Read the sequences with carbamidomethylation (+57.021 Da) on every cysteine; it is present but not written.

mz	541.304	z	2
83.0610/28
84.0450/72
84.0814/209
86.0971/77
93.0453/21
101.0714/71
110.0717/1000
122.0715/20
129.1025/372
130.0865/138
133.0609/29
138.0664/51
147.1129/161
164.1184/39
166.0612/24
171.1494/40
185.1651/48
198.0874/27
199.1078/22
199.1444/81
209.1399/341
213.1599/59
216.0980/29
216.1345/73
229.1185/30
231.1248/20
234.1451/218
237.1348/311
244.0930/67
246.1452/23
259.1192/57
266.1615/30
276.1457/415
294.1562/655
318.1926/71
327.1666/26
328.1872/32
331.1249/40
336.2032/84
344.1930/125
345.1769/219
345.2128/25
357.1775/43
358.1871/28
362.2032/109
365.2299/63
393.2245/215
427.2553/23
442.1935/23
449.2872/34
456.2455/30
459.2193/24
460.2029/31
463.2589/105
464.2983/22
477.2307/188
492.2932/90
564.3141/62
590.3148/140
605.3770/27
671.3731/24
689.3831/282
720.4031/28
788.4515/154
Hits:
1. GVHVVIDQSK (confidence 99%)
Mods: none
Chemical formula: C47H80N14O15
Intensity explained: 92%
From protein: Aerobic glycerol-3-phosphate dehydrogenase (glpD, Q99UH2)
Taxon: Staphylococcus aureus
Neutral mass: 1080.593 Da
Order taken from the database: G1-V2
What each peak is:
147.11  y1
234.15  y2
362.20  y3
477.23  y4
590.31  y5
689.38  y6
788.45  y7
463.26  y8(2+)
294.16  b3
393.22  b4
492.29  b5
605.38  b6
720.40  b7
130.09  y1-NH3
216.13  y2-H2O
344.19  y3-H2O
345.18  y3-NH3
459.22  y4-H2O
460.20  y4-NH3
671.37  y6-H2O
276.15  b3-H2O
129.10  a2
266.16  a3
365.23  a4
464.30  a5
171.15  int(VV-CO)
185.17  int(VI-CO)
198.09  int(QS-H2O)
199.14  int(VV)
209.14  int(VH-CO)
213.16  int(VI)
216.10  int(QS)
229.12  int(ID)
237.13  int(VH)
244.09  int(DQ)
328.19  int(VID)
331.12  int(DQS)
336.20  int(VHV)
357.18  int(IDQ)
427.26  int(VVID)
449.29  int(HVVI)
456.25  int(VIDQ)
84.05  imm. Q-NH3
84.08  imm. K-NH3
86.10  imm. L/I
101.07  imm. Q
110.07  imm. H

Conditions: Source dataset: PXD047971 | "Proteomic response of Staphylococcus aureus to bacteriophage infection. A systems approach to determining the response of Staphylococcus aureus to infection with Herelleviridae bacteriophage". Sampled organism(s): Staphylococcus aureus. Sample conditions: strain: SA191REV (sequence type 239); material: cells; medium: LB. The peptides come from proteins digested with trypsin. Data were collected on Q Exactive HF.